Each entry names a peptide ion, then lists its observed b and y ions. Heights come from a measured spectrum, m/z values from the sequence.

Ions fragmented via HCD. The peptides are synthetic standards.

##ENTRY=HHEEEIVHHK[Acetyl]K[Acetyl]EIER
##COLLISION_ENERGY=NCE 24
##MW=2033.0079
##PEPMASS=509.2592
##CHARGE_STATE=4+
m/e | abundance | assignment
175.12 | 15 | y1+
267.11 | 23 | b4++
275.13 | 27 | b2+
331.63 | 16 | b5++
387.54 | 17 | y8+++
388.17 | 19 | b6++
417.25 | 5 | y3+
420.57 | 13 | y9+++
440.21 | 14 | b10+++
443.75 | 60 | y6++
458.26 | 30 | y10+++
496.92 | 45 | b11+++
501.28 | 17 | y11+++
506.24 | 7 | b8++
512.28 | 35 | y7++
533.21 | 7 | b4+
539.93 | 21 | b12+++
546.29 | 25 | y4+
574.77 | 33 | b9++
580.81 | 100 | y8++
587.30 | 18 | y13+++
630.35 | 85 | y9++
632.99 | 91 | y14+++
662.25 | 53 | b5+
686.89 | 31 | y10++
716.39 | 15 | y5+
751.41 | 16 | y11++
775.34 | 36 | b6+
809.39 | 8 | b12++
//

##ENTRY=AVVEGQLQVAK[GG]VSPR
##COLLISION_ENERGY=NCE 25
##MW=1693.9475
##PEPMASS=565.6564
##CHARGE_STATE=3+
m/e | abundance | assignment
171.11 | 42 | b2+
270.18 | 11 | b3+
272.17 | 10 | y2+
350.71 | 3 | y5++
359.20 | 23 | y3+
386.23 | 8 | y6++
399.22 | 5 | b4+
435.76 | 6 | y7++
458.27 | 16 | y4+
499.79 | 4 | y8++
556.33 | 7 | y9++
584.30 | 2 | b6+
620.36 | 4 | y10++
648.87 | 46 | y11++
697.39 | 2 | b7+
700.41 | 12 | y5+
713.39 | 46 | y12++
762.93 | 100 | y13++
771.45 | 29 | y6+
825.45 | 5 | b8+
870.52 | 21 | y7+
924.51 | 1 | b9+
995.55 | 2 | b10+
998.57 | 19 | y8+
1111.66 | 8 | y9+
//

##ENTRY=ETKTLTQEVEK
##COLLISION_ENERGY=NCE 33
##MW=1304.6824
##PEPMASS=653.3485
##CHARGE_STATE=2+
m/e | abundance | assignment
147.11 | 31 | y1+
231.10 | 5 | b2+
276.16 | 29 | y2+
359.19 | 4 | b3+
375.22 | 26 | y3+
460.24 | 12 | b4+
466.24 | 2 | b8++
504.27 | 20 | y4+
538.30 | 34 | y9++
588.83 | 13 | y10++
632.33 | 18 | y5+
674.37 | 2 | b6+
733.37 | 71 | y6+
802.43 | 5 | b7+
846.46 | 62 | y7+
931.47 | 6 | b8+
947.50 | 100 | y8+
1030.54 | 3 | b9+
1075.60 | 17 | y9+
1159.58 | 3 | b10+
//

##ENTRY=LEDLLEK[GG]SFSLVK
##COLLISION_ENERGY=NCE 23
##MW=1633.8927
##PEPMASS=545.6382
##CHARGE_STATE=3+
m/e | abundance | assignment
147.11 | 13 | y1+
243.13 | 31 | b2+
246.18 | 4 | y2+
358.16 | 8 | b3+
446.30 | 10 | y4+
461.77 | 17 | y7++
471.24 | 11 | b4+
478.26 | 6 | b7++
521.77 | 2 | b8++
526.29 | 18 | y8++
582.83 | 21 | y9++
584.33 | 11 | b5+
593.37 | 12 | y5+
638.82 | 2 | b10++
639.38 | 9 | y10++
680.40 | 30 | y6+
695.37 | 3 | b11++
696.89 | 100 | y11++
713.37 | 12 | b6+
744.90 | 4 | b12++
761.41 | 55 | y12++
922.54 | 4 | y7+
1051.58 | 5 | y8+
//

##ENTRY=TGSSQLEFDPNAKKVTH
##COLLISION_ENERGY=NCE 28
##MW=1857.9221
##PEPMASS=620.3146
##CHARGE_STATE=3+
m/e | abundance | assignment
129.07 | 1 | y2++
156.08 | 82 | y1+
159.08 | 24 | b2+
246.11 | 14 | b3+
257.12 | 11 | y2+
333.14 | 3 | b4+
342.21 | 1 | y6++
356.19 | 3 | y3+
447.76 | 100 | y8++
461.20 | 5 | b5+
484.29 | 5 | y4+
505.27 | 7 | y9++
574.28 | 5 | b6+
578.81 | 25 | y10++
612.38 | 4 | y5+
643.33 | 47 | y11++
683.42 | 3 | y6+
699.87 | 63 | y12++
703.33 | 3 | b7+
763.90 | 11 | y13++
797.46 | 2 | y7+
807.42 | 20 | y14++
850.93 | 14 | y15++
879.44 | 9 | y16++
894.52 | 16 | y8+
965.42 | 4 | b9+
1009.54 | 4 | y9+
1156.61 | 3 | y10+
1285.65 | 2 | y11+
//

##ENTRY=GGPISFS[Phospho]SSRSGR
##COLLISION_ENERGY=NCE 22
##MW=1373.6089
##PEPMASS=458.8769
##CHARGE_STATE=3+
m/e | abundance | assignment
115.05 | 2 | b2+
212.10 | 14 | b3+
281.66 | 4 | y5++
325.19 | 10 | b4+
408.67 | 4 | y7++
412.22 | 6 | b5+
482.21 | 23 | y8++
525.72 | 100 | y9++
559.29 | 1 | b6+
582.26 | 19 | y10++
630.79 | 10 | y11++
//

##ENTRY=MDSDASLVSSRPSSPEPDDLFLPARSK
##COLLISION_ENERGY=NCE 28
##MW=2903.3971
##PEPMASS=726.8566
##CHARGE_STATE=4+
m/e | abundance | assignment
147.11 | 2 | y1+
247.07 | 39 | b2+
279.67 | 12 | y5++
334.11 | 7 | b3+
336.21 | 6 | y6++
409.75 | 3 | y7++
449.13 | 8 | b4+
461.28 | 2 | y4+
466.29 | 4 | y8++
520.17 | 5 | b5+
523.80 | 4 | y9++
558.34 | 100 | y5+
607.20 | 2 | b6+
629.84 | 32 | y11++
667.01 | 2 | y18+++
671.42 | 32 | y6+
696.02 | 6 | y19+++
720.29 | 3 | b7+
729.05 | 10 | y20+++
742.89 | 5 | y13++
766.74 | 7 | y21+++
786.41 | 2 | y14++
795.75 | 12 | y22+++
818.49 | 31 | y7+
823.87 | 2 | b16++
857.77 | 4 | y24+++
878.45 | 4 | y16++
886.78 | 10 | y25+++
925.13 | 7 | y26+++
931.57 | 6 | y8+
956.50 | 2 | y17++
987.42 | 4 | b19++
1000.02 | 4 | y18++
1043.53 | 23 | y19++
1046.60 | 5 | y9+
1093.07 | 19 | y20++
1149.61 | 6 | y21++
1161.63 | 2 | y10+
1193.12 | 6 | y22++
1228.64 | 2 | y23++
1258.68 | 9 | y11+
//

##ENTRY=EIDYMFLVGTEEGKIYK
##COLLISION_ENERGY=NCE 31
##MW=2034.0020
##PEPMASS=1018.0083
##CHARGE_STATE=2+
m/e | abundance | assignment
147.11 | 6 | y1+
310.18 | 12 | y2+
358.16 | 31 | b3+
521.22 | 21 | b4+
608.38 | 12 | y5+
652.26 | 17 | b5+
692.38 | 4 | y12++
737.42 | 14 | y6+
799.33 | 24 | b6+
866.46 | 6 | y7+
912.42 | 6 | b7+
967.51 | 18 | y8+
1024.53 | 100 | y9+
1123.60 | 58 | y10+
1236.68 | 38 | y11+
1383.75 | 36 | y12+
1514.79 | 12 | y13+
//

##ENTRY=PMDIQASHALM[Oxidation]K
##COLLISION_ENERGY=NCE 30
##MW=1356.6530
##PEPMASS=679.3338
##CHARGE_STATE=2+
m/e | abundance | assignment
147.11 | 18 | y1+
229.10 | 30 | b2+
294.15 | 23 | y2+
344.13 | 100 | b3+
407.23 | 12 | y3+
440.70 | 5 | b8++
457.21 | 25 | b4+
476.22 | 12 | b9++
478.27 | 16 | y4+
507.77 | 3 | y9++
532.76 | 8 | b10++
565.29 | 24 | y10++
585.27 | 12 | b5+
606.28 | 23 | b11++
615.33 | 16 | y5+
630.81 | 24 | y11++
656.31 | 11 | b6+
702.36 | 23 | y6+
773.40 | 42 | y7+
880.40 | 11 | b8+
901.46 | 30 | y8+
951.44 | 12 | b9+
1014.54 | 25 | y9+
1064.52 | 21 | b10+
1129.57 | 38 | y10+
1260.61 | 11 | y11+
//

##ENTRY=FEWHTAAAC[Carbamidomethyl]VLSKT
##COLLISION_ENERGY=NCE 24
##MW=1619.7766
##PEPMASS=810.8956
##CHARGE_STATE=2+
m/e | abundance | assignment
248.16 | 41 | y2+
277.12 | 21 | b2+
335.19 | 58 | y3+
448.28 | 31 | y4+
457.71 | 1 | b8++
463.20 | 10 | b3+
537.73 | 12 | b9++
547.34 | 8 | y5+
579.80 | 48 | y11++
587.26 | 15 | b10++
600.26 | 37 | b4+
643.80 | 9 | b11++
672.84 | 100 | y12++
687.32 | 11 | b12++
701.30 | 34 | b5+
707.38 | 13 | y6+
737.36 | 9 | y13++
751.37 | 30 | b13++
772.34 | 20 | b6+
778.41 | 19 | y7+
843.38 | 21 | b7+
849.45 | 23 | y8+
914.42 | 17 | b8+
920.49 | 34 | y9+
1021.53 | 49 | y10+
1074.45 | 16 | b9+
1158.59 | 21 | y11+
1173.51 | 29 | b10+
1286.60 | 41 | b11+
1344.67 | 5 | y12+
1373.63 | 22 | b12+
//

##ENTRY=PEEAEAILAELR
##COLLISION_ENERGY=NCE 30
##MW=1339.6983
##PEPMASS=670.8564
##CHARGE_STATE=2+
m/e | abundance | assignment
175.12 | 10 | y1+
227.10 | 100 | b2+
288.20 | 24 | y2+
356.15 | 67 | b3+
417.25 | 10 | y3+
427.18 | 44 | b4+
488.28 | 26 | y4+
556.22 | 20 | b5+
601.37 | 48 | y5+
627.26 | 23 | b6+
714.45 | 40 | y6+
740.35 | 12 | b7+
785.49 | 60 | y7+
853.43 | 4 | b8+
914.53 | 58 | y8+
985.57 | 58 | y9+
1114.61 | 86 | y10+
1243.65 | 37 | y11+
//

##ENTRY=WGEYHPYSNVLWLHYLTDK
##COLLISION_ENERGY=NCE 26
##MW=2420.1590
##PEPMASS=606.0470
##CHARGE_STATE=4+
m/e | abundance | assignment
147.11 | 8 | y1+
244.11 | 4 | b2+
388.70 | 10 | y6++
445.24 | 6 | y7++
476.27 | 4 | y4+
538.28 | 10 | y8++
583.64 | 62 | y14+++
617.27 | 3 | b10++
629.32 | 3 | y15+++
639.33 | 10 | y5+
673.27 | 8 | b5+
673.81 | 3 | b11++
683.68 | 10 | y16+++
720.68 | 6 | b17+++
726.69 | 10 | y17+++
744.90 | 11 | y12++
745.70 | 100 | y18+++
759.03 | 3 | b18+++
776.39 | 20 | y6+
826.43 | 4 | y13++
874.95 | 21 | y14++
889.48 | 10 | y7+
1075.56 | 13 | y8+
//

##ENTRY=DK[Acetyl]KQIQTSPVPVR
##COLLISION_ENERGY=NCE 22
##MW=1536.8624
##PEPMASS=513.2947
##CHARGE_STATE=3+
m/e | abundance | assignment
186.12 | 1 | y3++
284.18 | 30 | y5++
286.14 | 6 | b2+
327.70 | 10 | y6++
328.19 | 1 | b5++
371.24 | 13 | y3+
378.22 | 9 | y7++
392.22 | 20 | b6++
442.25 | 4 | y8++
442.75 | 20 | b7++
470.31 | 3 | y4+
486.26 | 31 | b8++
542.29 | 2 | b4+
567.36 | 100 | y5+
584.32 | 2 | b10++
626.87 | 14 | y11++
654.39 | 18 | y6+
655.38 | 9 | b5+
755.44 | 31 | y7+
783.44 | 6 | b6+
883.50 | 1 | y8+
884.48 | 3 | b7+
971.52 | 8 | b8+
//